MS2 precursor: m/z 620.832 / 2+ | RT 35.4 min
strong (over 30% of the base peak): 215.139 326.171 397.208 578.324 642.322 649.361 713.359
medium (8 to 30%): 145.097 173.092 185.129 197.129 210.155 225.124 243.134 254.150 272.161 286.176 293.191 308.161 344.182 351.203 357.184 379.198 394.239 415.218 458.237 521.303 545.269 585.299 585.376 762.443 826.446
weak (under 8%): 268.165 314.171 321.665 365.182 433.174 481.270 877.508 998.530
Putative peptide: ITAEIFSPNDK(+6)
Probability: 95%
Modified residues: a heavy SILAC label on K11; Molecular formula: C49[13C]6H87N13O19; Theoretical neutral mass: 1239.6442 Da; Bond coverage: 5 of 10; From protein: Oxysterol-binding protein-related protein 9 (Osbpl9, A2A8Z1); Residues: 605-615; Neutral mass: 1239.649 Da; Stretches of unproven order: I1-T2, F6-N9, D10-K11
Annotated peaks:
197.129,b2-H2O
215.139,b2
268.165,y2
286.176,b3
314.171,internal AEI
357.184,y6^2
365.182,y3-NH3
397.208,b4-H2O
415.218,b4
713.359,y6
826.446,y7

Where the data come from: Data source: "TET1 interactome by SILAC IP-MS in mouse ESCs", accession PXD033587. Sampled organism(s): Mus musculus. Conditions of this sample: material: embryonic stem cells; silac mix: Tet1 FLAG IP (light) vs empty vector IP (heavy). Proteins were digested with trypsin. Spectra from LTQ Orbitrap Velos, fragmentation method HCD.